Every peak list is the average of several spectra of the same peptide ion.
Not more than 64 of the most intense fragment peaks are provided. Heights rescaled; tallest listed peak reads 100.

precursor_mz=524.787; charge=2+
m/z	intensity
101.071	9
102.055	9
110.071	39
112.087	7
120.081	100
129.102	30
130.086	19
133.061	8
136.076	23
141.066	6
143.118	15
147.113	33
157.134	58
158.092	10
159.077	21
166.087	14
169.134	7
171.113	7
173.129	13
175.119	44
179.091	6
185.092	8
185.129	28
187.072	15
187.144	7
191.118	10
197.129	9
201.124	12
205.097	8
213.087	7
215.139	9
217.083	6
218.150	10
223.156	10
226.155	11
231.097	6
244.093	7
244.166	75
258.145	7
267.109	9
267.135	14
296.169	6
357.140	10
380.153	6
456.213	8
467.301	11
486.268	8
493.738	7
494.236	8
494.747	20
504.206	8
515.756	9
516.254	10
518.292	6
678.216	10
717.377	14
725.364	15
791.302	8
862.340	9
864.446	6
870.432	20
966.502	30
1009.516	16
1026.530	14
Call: LAFGTESVPK
Posterior probability: 90%
Alternatives: n/a
Formula: C48H77N11O15 | Calculated monoisotopic mass: 1047.5601 Da | Share of listed intensity explained: 38% | Protein's organism: Escherichia coli | Stretches of unproven order: L1-A2, G4-V8
Identified fragments: 102.055 -> Imm-E, 120.081 -> Imm-F, 129.102 -> y1-H2O, 130.086 -> y1-NH3, 147.113 -> y1, 157.134 -> a2, 185.129 -> b2, 226.155 -> y2-H2O, 244.166 -> y2, 717.377 -> y7, 864.446 -> y8

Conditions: The sample was obtained from Escherichia coli. The fragments were produced by HCD.